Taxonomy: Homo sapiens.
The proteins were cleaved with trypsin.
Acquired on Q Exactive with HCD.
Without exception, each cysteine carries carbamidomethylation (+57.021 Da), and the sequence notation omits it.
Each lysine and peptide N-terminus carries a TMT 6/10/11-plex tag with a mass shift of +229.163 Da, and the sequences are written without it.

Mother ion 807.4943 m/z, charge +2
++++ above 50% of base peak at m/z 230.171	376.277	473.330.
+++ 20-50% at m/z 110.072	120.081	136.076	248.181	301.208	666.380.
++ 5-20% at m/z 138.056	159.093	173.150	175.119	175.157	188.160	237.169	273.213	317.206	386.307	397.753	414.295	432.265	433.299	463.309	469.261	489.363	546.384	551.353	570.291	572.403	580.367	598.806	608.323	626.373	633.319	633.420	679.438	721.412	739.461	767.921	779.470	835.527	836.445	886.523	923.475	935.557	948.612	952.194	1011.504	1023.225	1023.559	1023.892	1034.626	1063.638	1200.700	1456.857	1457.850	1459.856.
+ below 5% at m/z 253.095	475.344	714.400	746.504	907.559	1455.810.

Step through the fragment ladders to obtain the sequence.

With m/z 807.4943 and charge 2+, the precursor has a neutral mass of 1612.974 Da.

y series, C-terminal residue first, counted from water plus a proton (19.018):
y1 376.277: +357.259 = K(+229.16)
y2 433.299: +57.022 = G
y3 580.367: +147.068 = F
y4 679.438: +99.071 = V
y ion 835.527: +156.089 = a mass that would fit R, or G + V
y ion 948.612: +113.085 = L/I
y ion 1063.638: +115.026 = D
y ion 1200.700: +137.062 = H
The whole peptide (MH+) lies 413.28 above the last y ion, matching a mass that would fit A + L/I, after taking off the terminal +229.16

From the N-terminus, the b series, with one proton (1.007) as its origin:
b1 301.208: +300.201 = A with the terminal +229.16
b2 414.295: +113.087 = L/I
b3 551.353: +137.058 = H
b4 666.380: +115.027 = D
b5 779.470: +113.090 = L/I
b ion 935.557: +156.087 = a mass that would fit R, or G + V
b ion 1034.626: +99.069 = V
Delta (MH+ - H2O - last b): 561.34 = an unresolved gap

Partial sequence: ALHDL{156.087}VFGK. Any L could be I.

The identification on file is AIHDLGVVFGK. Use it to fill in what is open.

GV weighs 156.090, for the gap of 156.087.
Whole peptide: calculated 1612.971 Da, measured 1612.974.

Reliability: 99%
Matched peaks:
230.17: intact tag
376.28: y1
301.21: b1
666.38: b4
120.08: immonium F
110.07: immonium H
414.30: b2
580.37: y3
679.44: y4
835.53: y6
948.61: y7
935.56: b7
433.30: y2
1063.64: y8
273.21: a1
551.35: b3
1200.70: y9
1034.63: b8
779.47: b5
907.56: a7